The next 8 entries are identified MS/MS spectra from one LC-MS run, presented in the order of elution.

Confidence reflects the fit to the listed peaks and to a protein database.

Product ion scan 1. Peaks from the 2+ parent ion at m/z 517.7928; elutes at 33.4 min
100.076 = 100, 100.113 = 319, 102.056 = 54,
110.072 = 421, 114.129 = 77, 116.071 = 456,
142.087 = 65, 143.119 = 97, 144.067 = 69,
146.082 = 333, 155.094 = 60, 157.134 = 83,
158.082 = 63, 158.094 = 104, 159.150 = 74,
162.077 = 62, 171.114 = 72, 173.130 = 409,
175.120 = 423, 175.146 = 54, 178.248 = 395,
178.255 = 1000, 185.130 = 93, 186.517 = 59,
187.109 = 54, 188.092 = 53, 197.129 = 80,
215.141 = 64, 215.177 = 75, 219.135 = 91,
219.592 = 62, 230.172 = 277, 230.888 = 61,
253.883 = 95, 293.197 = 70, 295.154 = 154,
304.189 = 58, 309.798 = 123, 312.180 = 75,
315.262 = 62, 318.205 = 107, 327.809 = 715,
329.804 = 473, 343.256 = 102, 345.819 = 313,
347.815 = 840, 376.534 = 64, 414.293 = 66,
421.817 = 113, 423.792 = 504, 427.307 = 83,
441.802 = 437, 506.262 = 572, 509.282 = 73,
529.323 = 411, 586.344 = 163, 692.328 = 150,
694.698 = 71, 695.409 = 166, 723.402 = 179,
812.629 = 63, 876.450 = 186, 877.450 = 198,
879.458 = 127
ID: [TMT6plex]-IADGHHR (confidence 0.99)
Modifications: a TMT 6/10/11-plex tag on the N-terminus | Matched intensity: 27% | Precursor neutral mass: 1033.571 Da | Cleavage: one end was not made by the enzyme
Ion assignments:
100.076 = 100 = n/a, 100.113 = 319 = n/a, 102.056 = 54 = n/a,
110.072 = 421 = H immonium, 114.129 = 77 = n/a, 116.071 = 456 = n/a,
142.087 = 65 = n/a, 143.119 = 97 = n/a, 144.067 = 69 = n/a,
146.082 = 333 = n/a, 155.094 = 60 = n/a, 157.134 = 83 = n/a,
158.082 = 63 = n/a, 158.094 = 104 = y1-NH3, 159.150 = 74 = n/a,
162.077 = 62 = n/a, 171.114 = 72 = n/a, 173.130 = 409 = n/a,
175.120 = 423 = y1, 175.146 = 54 = n/a, 178.248 = 395 = n/a,
178.255 = 1000 = n/a, 185.130 = 93 = n/a, 186.517 = 59 = n/a,
187.109 = 54 = n/a, 188.092 = 53 = n/a, 197.129 = 80 = n/a,
215.141 = 64 = n/a, 215.177 = 75 = n/a, 219.135 = 91 = n/a,
219.592 = 62 = n/a, 230.172 = 277 = tag ion, 230.888 = 61 = n/a,
253.883 = 95 = n/a, 293.197 = 70 = n/a, 295.154 = 154 = y2-NH3,
304.189 = 58 = n/a, 309.798 = 123 = n/a, 312.180 = 75 = y2,
315.262 = 62 = a1, 318.205 = 107 = n/a, 327.809 = 715 = n/a,
329.804 = 473 = n/a, 343.256 = 102 = b1, 345.819 = 313 = n/a,
347.815 = 840 = n/a, 376.534 = 64 = n/a, 414.293 = 66 = b2,
421.817 = 113 = n/a, 423.792 = 504 = n/a, 427.307 = 83 = n/a,
441.802 = 437 = n/a, 506.262 = 572 = y4, 509.282 = 73 = precursor-NH3++,
529.323 = 411 = b3, 586.344 = 163 = b4, 692.328 = 150 = y6,
694.698 = 71 = n/a, 695.409 = 166 = a5, 723.402 = 179 = b5,
812.629 = 63 = n/a, 876.450 = 186 = n/a, 877.450 = 198 = n/a,
879.458 = 127 = n/a

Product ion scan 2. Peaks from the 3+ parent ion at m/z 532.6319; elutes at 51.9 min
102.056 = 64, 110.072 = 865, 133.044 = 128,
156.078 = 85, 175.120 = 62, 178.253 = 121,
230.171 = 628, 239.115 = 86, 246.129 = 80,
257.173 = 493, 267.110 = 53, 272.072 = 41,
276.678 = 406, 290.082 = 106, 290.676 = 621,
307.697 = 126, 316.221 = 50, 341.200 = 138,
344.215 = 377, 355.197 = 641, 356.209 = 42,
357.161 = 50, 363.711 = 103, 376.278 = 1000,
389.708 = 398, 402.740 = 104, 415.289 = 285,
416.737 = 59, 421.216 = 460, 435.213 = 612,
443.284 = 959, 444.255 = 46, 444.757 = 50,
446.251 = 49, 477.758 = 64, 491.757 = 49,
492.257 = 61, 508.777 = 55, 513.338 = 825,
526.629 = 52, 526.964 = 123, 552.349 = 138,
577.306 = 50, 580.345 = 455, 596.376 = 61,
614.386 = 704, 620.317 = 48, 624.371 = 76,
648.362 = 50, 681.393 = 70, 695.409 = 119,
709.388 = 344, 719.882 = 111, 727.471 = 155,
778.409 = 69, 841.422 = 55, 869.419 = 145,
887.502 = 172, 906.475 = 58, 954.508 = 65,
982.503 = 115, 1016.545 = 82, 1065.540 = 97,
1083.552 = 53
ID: [TMT6plex]-NVHEC[Carbamidomethyl]LTHK[TMT6plex] (confidence 0.99)
Modifications: a TMT 6/10/11-plex tag on the N-terminus, carbamidomethylation on C5 and a TMT 6/10/11-plex tag on K9 | Matched intensity: 79% | Precursor neutral mass: 1594.874 Da | Cleavage: one end was not made by the enzyme
Ion assignments:
102.056 = 64 = E immonium, 110.072 = 865 = H immonium, 133.044 = 128 = C(cam) immonium,
156.078 = 85 = n/a, 175.120 = 62 = n/a, 178.253 = 121 = n/a,
230.171 = 628 = tag ion, 239.115 = 86 = TH internal, 246.129 = 80 = n/a,
257.173 = 493 = y2++, 267.110 = 53 = HE internal, 272.072 = 41 = EC[Carbamidomethyl]-H2O internal,
276.678 = 406 = n/a, 290.082 = 106 = EC[Carbamidomethyl] internal, 290.676 = 621 = b3++,
307.697 = 126 = y3++, 316.221 = 50 = a1, 341.200 = 138 = n/a,
344.215 = 377 = b1, 355.197 = 641 = b4++, 356.209 = 42 = n/a,
357.161 = 50 = n/a, 363.711 = 103 = n/a, 376.278 = 1000 = y1,
389.708 = 398 = n/a, 402.740 = 104 = n/a, 415.289 = 285 = a2,
416.737 = 59 = n/a, 421.216 = 460 = n/a, 435.213 = 612 = b5++,
443.284 = 959 = b2, 444.255 = 46 = y5++, 444.757 = 50 = y5++ isotope,
446.251 = 49 = n/a, 477.758 = 64 = n/a, 491.757 = 49 = b6++,
492.257 = 61 = n/a, 508.777 = 55 = y6++, 513.338 = 825 = y2,
526.629 = 52 = precursor-H2O+++, 526.964 = 123 = n/a, 552.349 = 138 = a3,
577.306 = 50 = y7++, 580.345 = 455 = b3, 596.376 = 61 = y3-H2O,
614.386 = 704 = y3, 620.317 = 48 = n/a, 624.371 = 76 = n/a,
648.362 = 50 = n/a, 681.393 = 70 = a4, 695.409 = 119 = n/a,
709.388 = 344 = b4, 719.882 = 111 = n/a, 727.471 = 155 = y4,
778.409 = 69 = n/a, 841.422 = 55 = a5, 869.419 = 145 = b5,
887.502 = 172 = y5, 906.475 = 58 = n/a, 954.508 = 65 = a6,
982.503 = 115 = b6, 1016.545 = 82 = y6, 1065.540 = 97 = b7-H2O,
1083.552 = 53 = b7

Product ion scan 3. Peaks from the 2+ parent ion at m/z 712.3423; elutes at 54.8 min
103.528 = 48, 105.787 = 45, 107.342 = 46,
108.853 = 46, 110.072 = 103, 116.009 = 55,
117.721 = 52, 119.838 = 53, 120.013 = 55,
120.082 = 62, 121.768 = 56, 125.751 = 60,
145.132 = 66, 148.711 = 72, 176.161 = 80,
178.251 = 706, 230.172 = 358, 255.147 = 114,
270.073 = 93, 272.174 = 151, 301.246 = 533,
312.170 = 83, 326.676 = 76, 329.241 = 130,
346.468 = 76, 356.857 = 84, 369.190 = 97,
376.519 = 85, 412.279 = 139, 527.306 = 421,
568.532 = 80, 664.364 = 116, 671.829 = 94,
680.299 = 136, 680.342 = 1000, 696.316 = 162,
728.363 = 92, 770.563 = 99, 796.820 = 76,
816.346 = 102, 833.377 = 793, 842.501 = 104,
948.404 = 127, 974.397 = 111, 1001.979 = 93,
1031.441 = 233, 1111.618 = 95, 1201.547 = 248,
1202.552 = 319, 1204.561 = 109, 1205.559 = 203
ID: [TMT6plex]-VM[Oxidation]DHFM[Dioxidation]NPR (confidence 0.90)
Modifications: a TMT 6/10/11-plex tag on the N-terminus, oxidation on M2 and dioxidation on M6 | Matched intensity: 56% | Precursor neutral mass: 1422.670 Da
Ion assignments:
103.528 = 48 = n/a, 105.787 = 45 = n/a, 107.342 = 46 = n/a,
108.853 = 46 = n/a, 110.072 = 103 = H immonium, 116.009 = 55 = n/a,
117.721 = 52 = n/a, 119.838 = 53 = n/a, 120.013 = 55 = n/a,
120.082 = 62 = F immonium, 121.768 = 56 = n/a, 125.751 = 60 = n/a,
145.132 = 66 = n/a, 148.711 = 72 = n/a, 176.161 = 80 = n/a,
178.251 = 706 = n/a, 230.172 = 358 = tag ion, 255.147 = 114 = y2-NH3,
270.073 = 93 = n/a, 272.174 = 151 = y2, 301.246 = 533 = a1,
312.170 = 83 = n/a, 326.676 = 76 = n/a, 329.241 = 130 = b1,
346.468 = 76 = n/a, 356.857 = 84 = n/a, 369.190 = 97 = y3-NH3,
376.519 = 85 = n/a, 412.279 = 139 = b2-CH4SO, 527.306 = 421 = b3-CH4SO,
568.532 = 80 = n/a, 664.364 = 116 = b4-CH4SO, 671.829 = 94 = n/a,
680.299 = 136 = n/a, 680.342 = 1000 = precursor-CH4SO++, 696.316 = 162 = y5,
728.363 = 92 = b4, 770.563 = 99 = n/a, 796.820 = 76 = n/a,
816.346 = 102 = y6-NH3, 833.377 = 793 = y6, 842.501 = 104 = n/a,
948.404 = 127 = y7, 974.397 = 111 = n/a, 1001.979 = 93 = n/a,
1031.441 = 233 = y8-CH4SO, 1111.618 = 95 = n/a, 1201.547 = 248 = n/a,
1202.552 = 319 = n/a, 1204.561 = 109 = n/a, 1205.559 = 203 = n/a

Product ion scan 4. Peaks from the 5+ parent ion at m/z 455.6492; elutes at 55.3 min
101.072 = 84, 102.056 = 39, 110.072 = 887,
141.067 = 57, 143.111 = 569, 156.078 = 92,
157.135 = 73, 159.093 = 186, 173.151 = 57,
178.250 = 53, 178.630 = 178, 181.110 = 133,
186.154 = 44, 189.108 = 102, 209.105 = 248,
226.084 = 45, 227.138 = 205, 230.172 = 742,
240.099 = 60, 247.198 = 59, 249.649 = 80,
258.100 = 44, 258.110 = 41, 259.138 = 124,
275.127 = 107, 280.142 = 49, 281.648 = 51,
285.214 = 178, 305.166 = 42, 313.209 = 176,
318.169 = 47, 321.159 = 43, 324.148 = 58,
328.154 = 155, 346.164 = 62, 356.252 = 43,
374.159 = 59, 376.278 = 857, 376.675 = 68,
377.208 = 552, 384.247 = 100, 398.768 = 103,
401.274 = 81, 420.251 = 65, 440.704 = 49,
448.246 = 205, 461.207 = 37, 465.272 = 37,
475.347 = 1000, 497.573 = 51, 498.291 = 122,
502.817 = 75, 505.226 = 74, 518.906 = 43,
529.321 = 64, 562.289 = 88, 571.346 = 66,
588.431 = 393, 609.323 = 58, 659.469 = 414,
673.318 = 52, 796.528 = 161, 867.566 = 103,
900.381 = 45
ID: [TMT6plex]-M[Oxidation]ANQEQWHHAHAIVK[TMT6plex] (confidence 0.99)
Modifications: a TMT 6/10/11-plex tag on the N-terminus, oxidation on M1 and a TMT 6/10/11-plex tag on K15 | Matched intensity: 69% | Precursor neutral mass: 2273.210 Da | Cleavage: one end was not made by the enzyme
Ion assignments:
101.072 = 84 = Q immonium, 102.056 = 39 = E immonium, 110.072 = 887 = H immonium,
141.067 = 57 = n/a, 143.111 = 569 = n/a, 156.078 = 92 = n/a,
157.135 = 73 = n/a, 159.093 = 186 = W immonium, 173.151 = 57 = n/a,
178.250 = 53 = n/a, 178.630 = 178 = n/a, 181.110 = 133 = HA-CO internal,
186.154 = 44 = n/a, 189.108 = 102 = n/a, 209.105 = 248 = HA internal,
226.084 = 45 = n/a, 227.138 = 205 = n/a, 230.172 = 742 = tag ion,
240.099 = 60 = QE-H2O internal, 247.198 = 59 = n/a, 249.649 = 80 = n/a,
258.100 = 44 = n/a, 258.110 = 41 = QE internal, 259.138 = 124 = n/a,
275.127 = 107 = HH internal, 280.142 = 49 = AHA internal, 281.648 = 51 = n/a,
285.214 = 178 = n/a, 305.166 = 42 = n/a, 313.209 = 176 = n/a,
318.169 = 47 = n/a, 321.159 = 43 = n/a, 324.148 = 58 = WH internal,
328.154 = 155 = n/a, 346.164 = 62 = HHA internal, 356.252 = 43 = n/a,
374.159 = 59 = n/a, 376.278 = 857 = y1, 376.675 = 68 = n/a,
377.208 = 552 = b1, 384.247 = 100 = b2-CH4SO, 398.768 = 103 = y5++,
401.274 = 81 = n/a, 420.251 = 65 = a2, 440.704 = 49 = n/a,
448.246 = 205 = b2, 461.207 = 37 = WHH internal, 465.272 = 37 = n/a,
475.347 = 1000 = y2, 497.573 = 51 = n/a, 498.291 = 122 = b3-CH4SO,
502.817 = 75 = y7++, 505.226 = 74 = n/a, 518.906 = 43 = n/a,
529.321 = 64 = n/a, 562.289 = 88 = b3, 571.346 = 66 = y8++,
588.431 = 393 = y3, 609.323 = 58 = n/a, 659.469 = 414 = y4,
673.318 = 52 = b4-NH3, 796.528 = 161 = y5, 867.566 = 103 = y6,
900.381 = 45 = n/a

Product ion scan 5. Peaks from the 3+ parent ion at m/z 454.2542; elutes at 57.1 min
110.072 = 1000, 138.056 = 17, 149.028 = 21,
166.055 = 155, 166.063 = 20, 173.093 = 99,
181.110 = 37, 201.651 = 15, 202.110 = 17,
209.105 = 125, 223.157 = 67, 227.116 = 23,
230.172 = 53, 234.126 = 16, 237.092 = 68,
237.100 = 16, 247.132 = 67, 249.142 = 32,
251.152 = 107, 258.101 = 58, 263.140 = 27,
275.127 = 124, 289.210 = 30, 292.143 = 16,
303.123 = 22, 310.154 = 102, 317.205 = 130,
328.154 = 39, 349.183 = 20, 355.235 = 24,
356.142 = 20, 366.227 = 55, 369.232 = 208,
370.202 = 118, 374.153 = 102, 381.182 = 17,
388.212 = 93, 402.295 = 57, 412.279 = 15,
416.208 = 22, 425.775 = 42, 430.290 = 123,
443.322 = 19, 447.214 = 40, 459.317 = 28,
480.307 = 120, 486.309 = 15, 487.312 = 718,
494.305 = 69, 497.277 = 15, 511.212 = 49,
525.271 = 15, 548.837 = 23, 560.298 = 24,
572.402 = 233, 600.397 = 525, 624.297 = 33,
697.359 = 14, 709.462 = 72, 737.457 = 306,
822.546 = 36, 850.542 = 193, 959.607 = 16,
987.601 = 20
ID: [TMT6plex]-SIGIHLHHAM[Oxidation] (confidence 0.99)
Modifications: a TMT 6/10/11-plex tag on the N-terminus and oxidation on M10 | Matched intensity: 87% | Precursor neutral mass: 1359.741 Da | Cleavage: one end was not made by the enzyme
Ion assignments:
110.072 = 1000 = H immonium, 138.056 = 17 = n/a, 149.028 = 21 = n/a,
166.055 = 155 = y1, 166.063 = 20 = n/a, 173.093 = 99 = y2-CH4SO,
181.110 = 37 = HA-CO internal, 201.651 = 15 = n/a, 202.110 = 17 = n/a,
209.105 = 125 = HA internal, 223.157 = 67 = IH-CO internal, 227.116 = 23 = n/a,
230.172 = 53 = tag ion, 234.126 = 16 = n/a, 237.092 = 68 = y2,
237.100 = 16 = n/a, 247.132 = 67 = HH-CO internal, 249.142 = 32 = n/a,
251.152 = 107 = IH internal, 258.101 = 58 = n/a, 263.140 = 27 = n/a,
275.127 = 124 = HH internal, 289.210 = 30 = a1, 292.143 = 16 = n/a,
303.123 = 22 = n/a, 310.154 = 102 = y3-CH4SO, 317.205 = 130 = b1,
328.154 = 39 = n/a, 349.183 = 20 = y6-CH4SO++, 355.235 = 24 = n/a,
356.142 = 20 = y3-H2O, 366.227 = 55 = n/a, 369.232 = 208 = b5++,
370.202 = 118 = n/a, 374.153 = 102 = y3, 381.182 = 17 = y6++,
388.212 = 93 = HLH internal, 402.295 = 57 = a2, 412.279 = 15 = b2-H2O,
416.208 = 22 = n/a, 425.775 = 42 = b6++, 430.290 = 123 = b2,
443.322 = 19 = n/a, 447.214 = 40 = y4-CH4SO, 459.317 = 28 = a3,
480.307 = 120 = n/a, 486.309 = 15 = n/a, 487.312 = 718 = b3,
494.305 = 69 = b7++, 497.277 = 15 = n/a, 511.212 = 49 = y4,
525.271 = 15 = HLHH internal, 548.837 = 23 = n/a, 560.298 = 24 = y5-CH4SO,
572.402 = 233 = a4, 600.397 = 525 = b4, 624.297 = 33 = y5,
697.359 = 14 = y6-CH4SO, 709.462 = 72 = a5, 737.457 = 306 = b5,
822.546 = 36 = a6, 850.542 = 193 = b6, 959.607 = 16 = a7,
987.601 = 20 = b7

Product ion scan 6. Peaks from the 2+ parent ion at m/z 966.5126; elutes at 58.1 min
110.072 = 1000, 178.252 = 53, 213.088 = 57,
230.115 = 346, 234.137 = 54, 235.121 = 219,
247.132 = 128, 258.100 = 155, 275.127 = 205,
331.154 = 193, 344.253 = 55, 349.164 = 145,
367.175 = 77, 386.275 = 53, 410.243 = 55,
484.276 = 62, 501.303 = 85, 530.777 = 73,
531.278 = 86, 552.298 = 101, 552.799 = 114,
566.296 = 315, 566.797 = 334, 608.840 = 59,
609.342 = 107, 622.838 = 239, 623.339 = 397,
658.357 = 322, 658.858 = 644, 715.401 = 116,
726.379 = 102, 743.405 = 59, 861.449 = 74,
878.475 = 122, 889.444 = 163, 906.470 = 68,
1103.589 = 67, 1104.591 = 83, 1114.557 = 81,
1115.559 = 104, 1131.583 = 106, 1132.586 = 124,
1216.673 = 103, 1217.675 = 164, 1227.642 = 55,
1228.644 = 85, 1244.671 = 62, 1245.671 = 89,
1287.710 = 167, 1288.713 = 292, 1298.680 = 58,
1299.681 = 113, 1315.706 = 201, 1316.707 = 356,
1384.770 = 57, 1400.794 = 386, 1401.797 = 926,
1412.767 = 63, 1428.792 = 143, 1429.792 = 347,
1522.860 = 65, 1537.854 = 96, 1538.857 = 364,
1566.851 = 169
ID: [TMT6plex]-RDQNYPGAIAIHHPN (confidence 0.99)
Modifications: a TMT 6/10/11-plex tag on the N-terminus | Matched intensity: 49% | Precursor neutral mass: 1931.011 Da | Cleavage: one end was not made by the enzyme
Ion assignments:
110.072 = 1000 = H immonium, 178.252 = 53 = n/a, 213.088 = 57 = y2-NH3,
230.115 = 346 = y2, 234.137 = 54 = n/a, 235.121 = 219 = n/a,
247.132 = 128 = n/a, 258.100 = 155 = n/a, 275.127 = 205 = n/a,
331.154 = 193 = n/a, 344.253 = 55 = n/a, 349.164 = 145 = y3-H2O,
367.175 = 77 = y3, 386.275 = 53 = b1, 410.243 = 55 = PGAIA internal,
484.276 = 62 = b2-NH3, 501.303 = 85 = b2, 530.777 = 73 = b7++,
531.278 = 86 = b7++ isotope, 552.298 = 101 = n/a, 552.799 = 114 = n/a,
566.296 = 315 = b8++, 566.797 = 334 = b8++ isotope, 608.840 = 59 = n/a,
609.342 = 107 = n/a, 622.838 = 239 = b9++, 623.339 = 397 = n/a,
658.357 = 322 = b10++, 658.858 = 644 = n/a, 715.401 = 116 = n/a,
726.379 = 102 = b4-NH3, 743.405 = 59 = b4, 861.449 = 74 = n/a,
878.475 = 122 = a5, 889.444 = 163 = b5-NH3, 906.470 = 68 = b5,
1103.589 = 67 = a8, 1104.591 = 83 = a8 isotope, 1114.557 = 81 = b8-NH3,
1115.559 = 104 = b8-NH3 isotope, 1131.583 = 106 = b8, 1132.586 = 124 = b8 isotope,
1216.673 = 103 = a9, 1217.675 = 164 = n/a, 1227.642 = 55 = b9-NH3,
1228.644 = 85 = n/a, 1244.671 = 62 = b9, 1245.671 = 89 = b9 isotope,
1287.710 = 167 = a10, 1288.713 = 292 = n/a, 1298.680 = 58 = b10-NH3,
1299.681 = 113 = n/a, 1315.706 = 201 = b10, 1316.707 = 356 = n/a,
1384.770 = 57 = n/a, 1400.794 = 386 = a11, 1401.797 = 926 = n/a,
1412.767 = 63 = n/a, 1428.792 = 143 = b11, 1429.792 = 347 = n/a,
1522.860 = 65 = n/a, 1537.854 = 96 = n/a, 1538.857 = 364 = n/a,
1566.851 = 169 = n/a

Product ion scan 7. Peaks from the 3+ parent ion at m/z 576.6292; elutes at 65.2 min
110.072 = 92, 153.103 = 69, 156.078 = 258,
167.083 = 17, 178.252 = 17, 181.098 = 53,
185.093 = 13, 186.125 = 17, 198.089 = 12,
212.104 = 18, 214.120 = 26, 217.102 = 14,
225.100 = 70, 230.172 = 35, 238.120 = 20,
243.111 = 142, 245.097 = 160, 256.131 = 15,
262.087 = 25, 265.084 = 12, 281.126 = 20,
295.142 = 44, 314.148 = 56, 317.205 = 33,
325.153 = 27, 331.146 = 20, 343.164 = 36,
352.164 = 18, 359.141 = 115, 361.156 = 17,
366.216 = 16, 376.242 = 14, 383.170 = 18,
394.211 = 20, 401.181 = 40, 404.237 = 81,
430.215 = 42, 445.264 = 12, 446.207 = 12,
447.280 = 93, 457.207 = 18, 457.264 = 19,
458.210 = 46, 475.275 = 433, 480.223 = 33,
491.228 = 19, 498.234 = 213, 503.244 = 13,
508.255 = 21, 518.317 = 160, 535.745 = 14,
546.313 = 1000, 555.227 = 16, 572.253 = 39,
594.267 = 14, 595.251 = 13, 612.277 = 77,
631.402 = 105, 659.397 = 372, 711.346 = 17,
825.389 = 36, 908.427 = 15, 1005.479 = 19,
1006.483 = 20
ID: [TMT6plex]-SSAAIPM[Oxidation]NVNPSASH (confidence 0.95); alternatively [TMT6plex]-SSAAIP[Oxidation]MNVNPSASH (confidence 0.05)
Modifications: a TMT 6/10/11-plex tag on the N-terminus and oxidation on M7 | Matched intensity: 89% | Precursor neutral mass: 1726.866 Da | Cleavage: one end was not made by the enzyme
Ion assignments (first sequence):
110.072 = 92 = H immonium, 153.103 = 69 = n/a, 156.078 = 258 = y1,
167.083 = 17 = PS-H2O internal, 178.252 = 17 = n/a, 181.098 = 53 = n/a,
185.093 = 13 = PS internal, 186.125 = 17 = NV-CO internal, 198.089 = 12 = n/a,
212.104 = 18 = NP internal, 214.120 = 26 = NV internal, 217.102 = 14 = PM[Oxidation]-CO internal,
225.100 = 70 = y2-H2O, 230.172 = 35 = tag ion, 238.120 = 20 = PSA-H2O internal,
243.111 = 142 = y2, 245.097 = 160 = PM[Oxidation] internal, 256.131 = 15 = PSA internal,
262.087 = 25 = M[Oxidation]N internal, 265.084 = 12 = n/a, 281.126 = 20 = n/a,
295.142 = 44 = n/a, 314.148 = 56 = y3, 317.205 = 33 = b1,
325.153 = 27 = n/a, 331.146 = 20 = n/a, 343.164 = 36 = PSAS internal,
352.164 = 18 = n/a, 359.141 = 115 = PM[Oxidation]N internal, 361.156 = 17 = M[Oxidation]NV internal,
366.216 = 16 = n/a, 376.242 = 14 = a2, 383.170 = 18 = y4-H2O,
394.211 = 20 = n/a, 401.181 = 40 = y4, 404.237 = 81 = b2,
430.215 = 42 = n/a, 445.264 = 12 = n/a, 446.207 = 12 = n/a,
447.280 = 93 = a3, 457.207 = 18 = n/a, 457.264 = 19 = b3-H2O,
458.210 = 46 = PM[Oxidation]NV internal, 475.275 = 433 = b3, 480.223 = 33 = y5-H2O,
491.228 = 19 = n/a, 498.234 = 213 = y5, 503.244 = 13 = n/a,
508.255 = 21 = n/a, 518.317 = 160 = a4, 535.745 = 14 = n/a,
546.313 = 1000 = b4, 555.227 = 16 = n/a, 572.253 = 39 = PM[Oxidation]NVN internal,
594.267 = 14 = y6-H2O, 595.251 = 13 = y6-NH3, 612.277 = 77 = y6,
631.402 = 105 = a5, 659.397 = 372 = b5, 711.346 = 17 = y7,
825.389 = 36 = y8, 908.427 = 15 = y9-CH4SO, 1005.479 = 19 = y10-CH4SO,
1006.483 = 20 = y10-CH4SO isotope

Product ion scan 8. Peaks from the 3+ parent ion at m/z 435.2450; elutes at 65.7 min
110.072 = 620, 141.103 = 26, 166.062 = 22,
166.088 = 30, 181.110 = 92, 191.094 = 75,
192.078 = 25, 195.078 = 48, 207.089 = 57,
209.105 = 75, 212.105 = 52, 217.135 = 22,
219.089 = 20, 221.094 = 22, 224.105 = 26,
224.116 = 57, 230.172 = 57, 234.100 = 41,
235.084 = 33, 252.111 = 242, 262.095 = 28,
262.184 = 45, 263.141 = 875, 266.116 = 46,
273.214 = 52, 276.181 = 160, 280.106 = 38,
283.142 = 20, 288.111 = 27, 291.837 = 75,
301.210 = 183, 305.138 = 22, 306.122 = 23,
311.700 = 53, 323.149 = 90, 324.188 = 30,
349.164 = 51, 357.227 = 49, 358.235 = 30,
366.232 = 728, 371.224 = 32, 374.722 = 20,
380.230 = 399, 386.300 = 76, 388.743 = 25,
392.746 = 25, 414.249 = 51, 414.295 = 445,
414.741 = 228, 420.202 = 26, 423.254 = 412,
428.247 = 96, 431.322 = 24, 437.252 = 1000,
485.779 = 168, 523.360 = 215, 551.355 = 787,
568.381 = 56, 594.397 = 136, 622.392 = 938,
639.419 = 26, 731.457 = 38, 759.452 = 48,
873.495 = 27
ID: [TMT6plex]-ALHAHNPAPF (confidence 0.99)
Modifications: a TMT 6/10/11-plex tag on the N-terminus | Matched intensity: 75% | Precursor neutral mass: 1302.713 Da | Cleavage: one end was not made by the enzyme
Ion assignments:
110.072 = 620 = H immonium, 141.103 = 26 = n/a, 166.062 = 22 = n/a,
166.088 = 30 = y1, 181.110 = 92 = HA-CO internal, 191.094 = 75 = n/a,
192.078 = 25 = n/a, 195.078 = 48 = n/a, 207.089 = 57 = n/a,
209.105 = 75 = HA internal, 212.105 = 52 = NP internal, 217.135 = 22 = n/a,
219.089 = 20 = n/a, 221.094 = 22 = n/a, 224.105 = 26 = n/a,
224.116 = 57 = HN-CO internal, 230.172 = 57 = tag ion, 234.100 = 41 = n/a,
235.084 = 33 = n/a, 252.111 = 242 = HN internal, 262.095 = 28 = n/a,
262.184 = 45 = n/a, 263.141 = 875 = y2, 266.116 = 46 = n/a,
273.214 = 52 = a1, 276.181 = 160 = b3++, 280.106 = 38 = n/a,
283.142 = 20 = NPA internal, 288.111 = 27 = n/a, 291.837 = 75 = n/a,
301.210 = 183 = b1, 305.138 = 22 = n/a, 306.122 = 23 = n/a,
311.700 = 53 = b4++, 323.149 = 90 = AHN internal, 324.188 = 30 = n/a,
349.164 = 51 = HNP internal, 357.227 = 49 = n/a, 358.235 = 30 = n/a,
366.232 = 728 = n/a, 371.224 = 32 = b5-H2O++, 374.722 = 20 = n/a,
380.230 = 399 = b5++, 386.300 = 76 = a2, 388.743 = 25 = n/a,
392.746 = 25 = n/a, 414.249 = 51 = n/a, 414.295 = 445 = b2,
414.741 = 228 = n/a, 420.202 = 26 = AHNP internal, 423.254 = 412 = n/a,
428.247 = 96 = b6-H2O++, 431.322 = 24 = n/a, 437.252 = 1000 = b6++,
485.779 = 168 = b7++, 523.360 = 215 = a3, 551.355 = 787 = b3,
568.381 = 56 = n/a, 594.397 = 136 = a4, 622.392 = 938 = b4,
639.419 = 26 = n/a, 731.457 = 38 = a5, 759.452 = 48 = b5,
873.495 = 27 = b6

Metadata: In terms of species, the sample is from Desulfitobacterium hafniense DCB-2. Sample conditions: strain: DCB-2; material: cells; extract: OFF-Gel peptide fraction; fraction: 10. The peptides come from proteins digested with trypsin. Fragmentation was carried out by HCD, with Orbitrap Fusion Lumos as the instrument.